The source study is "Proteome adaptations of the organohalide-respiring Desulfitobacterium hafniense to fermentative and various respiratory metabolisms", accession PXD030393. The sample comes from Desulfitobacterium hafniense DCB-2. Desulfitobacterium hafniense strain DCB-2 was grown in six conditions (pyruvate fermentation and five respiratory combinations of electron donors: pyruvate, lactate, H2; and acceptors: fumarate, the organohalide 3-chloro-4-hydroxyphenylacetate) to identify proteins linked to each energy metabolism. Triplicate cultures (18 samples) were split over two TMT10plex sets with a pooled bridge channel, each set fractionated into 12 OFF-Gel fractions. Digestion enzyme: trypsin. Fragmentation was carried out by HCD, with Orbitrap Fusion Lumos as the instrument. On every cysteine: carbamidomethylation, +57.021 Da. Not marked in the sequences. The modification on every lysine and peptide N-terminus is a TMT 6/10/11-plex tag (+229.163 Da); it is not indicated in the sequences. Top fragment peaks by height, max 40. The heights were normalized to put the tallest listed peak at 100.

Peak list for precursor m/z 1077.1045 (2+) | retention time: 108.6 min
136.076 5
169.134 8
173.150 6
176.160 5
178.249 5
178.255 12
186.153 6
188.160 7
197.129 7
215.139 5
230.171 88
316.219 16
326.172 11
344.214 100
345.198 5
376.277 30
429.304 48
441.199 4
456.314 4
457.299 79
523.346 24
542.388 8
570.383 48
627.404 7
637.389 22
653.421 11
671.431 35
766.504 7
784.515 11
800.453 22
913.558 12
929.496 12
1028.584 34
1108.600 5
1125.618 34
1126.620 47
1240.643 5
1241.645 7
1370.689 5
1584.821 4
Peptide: NIITLEDPVEYNFK - 99%
Formula: C94[13C]8H159N19[15N]2O29
Mass error: +5.7 ppm
Matched intensity: 80%
Cleavages seen: 12 of 13
Protein: Type II secretion system protein E (Dhaf_3555, B8FQB2)
Protein's organism: Desulfitobacterium hafniense
Stretches of unproven order: P8-V9
What each peak is:
376.277 → y1
523.346 → y2
637.389 → y3
800.453 → y4
929.496 → y5
1240.643 → y8
344.214 → b1
457.299 → b2
570.383 → b3
671.431 → b4
784.515 → b5
913.558 → b6
1028.584 → b7
653.421 → b4-18
766.504 → b5-18
316.219 → a1
429.304 → a2
542.388 → a3
169.134 → PV-28 internal
197.129 → PV internal
215.139 → IT internal
326.172 → PVE internal
441.199 → EDPV internal
136.076 → Y immonium
230.171 → tag ion